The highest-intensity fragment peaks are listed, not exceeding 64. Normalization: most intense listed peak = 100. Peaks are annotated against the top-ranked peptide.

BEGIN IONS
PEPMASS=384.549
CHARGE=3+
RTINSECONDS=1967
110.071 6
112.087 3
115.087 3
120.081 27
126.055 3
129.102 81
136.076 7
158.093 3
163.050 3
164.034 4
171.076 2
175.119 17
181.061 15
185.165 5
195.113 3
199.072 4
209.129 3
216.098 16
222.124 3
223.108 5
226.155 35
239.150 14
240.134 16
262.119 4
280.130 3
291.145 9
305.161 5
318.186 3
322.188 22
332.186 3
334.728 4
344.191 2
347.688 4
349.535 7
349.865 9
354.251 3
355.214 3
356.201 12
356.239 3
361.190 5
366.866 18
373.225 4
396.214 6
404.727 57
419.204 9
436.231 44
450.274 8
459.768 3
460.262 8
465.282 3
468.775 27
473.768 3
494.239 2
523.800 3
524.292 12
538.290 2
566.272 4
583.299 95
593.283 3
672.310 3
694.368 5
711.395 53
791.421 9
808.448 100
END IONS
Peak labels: 175.12 y1+ | 322.19 y2+ | 436.23 y3+ | 583.30 y4+ | 711.40 y5+ | 356.20 y5++ | 808.45 y6+ | 404.73 y6++ | 468.78 y7++ | 216.10 b2+ | 344.19 b3+ | 158.09 y1-NH3+ | 305.16 y2-NH3+ | 419.20 y3-NH3+ | 566.27 y4-NH3+ | 694.37 y5-NH3+ | 347.69 y5-NH3++ | 791.42 y6-NH3+ | 396.21 y6-NH3++ | 460.26 y7-NH3++ | 524.29 y8-NH3++ | 199.07 b2-NH3+ | 226.16 int KP | 262.12 int FN | 354.25 int KPK | 373.23 int PKF | 112.09 Imm-R-NH3 | 120.08 Imm-F
Potential peptides: {"SQKPKFNFR": "99%"}
Molecular formula: C53H82N16O13 | Theoretical neutral mass: 1150.6247 Da | Bonds covered: 7 of 8 | Protein match: Na(+)/citrate cotransporter (SLC13A5, Q86YT5) | Organism: Homo sapiens | Observed mass: 1150.625 Da | Order not fixed by the main ion series: S1-Q2

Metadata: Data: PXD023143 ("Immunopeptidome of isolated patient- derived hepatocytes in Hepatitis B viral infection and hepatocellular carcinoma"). In terms of species, the sample is from Homo sapiens. Sample conditions: extract: HLA-I bound peptides (immunoprecipitation). Digestion: none; peptides measured without protease treatment. Recorded with HCD fragmentation (instrument: Orbitrap Fusion Lumos).